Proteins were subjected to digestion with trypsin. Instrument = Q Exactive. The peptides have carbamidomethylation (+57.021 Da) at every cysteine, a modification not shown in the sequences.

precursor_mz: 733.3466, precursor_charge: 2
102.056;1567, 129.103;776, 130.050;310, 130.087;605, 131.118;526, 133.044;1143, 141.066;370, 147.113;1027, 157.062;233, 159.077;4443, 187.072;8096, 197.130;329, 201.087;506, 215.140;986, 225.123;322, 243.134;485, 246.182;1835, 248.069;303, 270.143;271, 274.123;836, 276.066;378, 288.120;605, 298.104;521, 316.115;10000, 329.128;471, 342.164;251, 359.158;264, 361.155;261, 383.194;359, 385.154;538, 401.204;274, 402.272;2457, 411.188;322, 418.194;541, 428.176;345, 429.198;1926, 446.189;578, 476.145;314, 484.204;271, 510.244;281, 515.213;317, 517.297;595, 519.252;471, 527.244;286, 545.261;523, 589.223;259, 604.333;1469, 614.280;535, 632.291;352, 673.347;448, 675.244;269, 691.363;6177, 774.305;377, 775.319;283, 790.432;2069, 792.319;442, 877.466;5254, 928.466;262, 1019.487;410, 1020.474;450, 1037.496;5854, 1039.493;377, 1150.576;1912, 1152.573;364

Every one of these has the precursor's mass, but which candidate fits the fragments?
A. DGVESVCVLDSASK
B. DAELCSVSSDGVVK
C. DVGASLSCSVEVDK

Choice B, DAELCSVSSDGVVK.

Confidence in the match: confident, 99%
Fragment ions:
316.115 b3
187.072 b2
691.363 y7
1037.496 y10
877.466 y9
159.077 a2
402.272 y4
790.432 y8
429.198 b4
1150.576 y11
246.182 y2
102.056 imm E
604.333 y6
133.044 imm C(cam)
147.113 y1
215.140 internal EL-28
274.123 internal LC
129.103 y1-18
130.087 y1-17
288.120 a3
517.297 y5
298.104 b3-18
201.087 internal AE
243.134 internal EL
519.252 y10^2
1020.474 y10-17
673.347 y7-18
1019.487 y10-18
411.188 b4-18
225.123 internal EL-18
248.069 internal CS
510.244 y10-18^2
401.204 a4
359.158 internal SDGV
361.155 internal LCS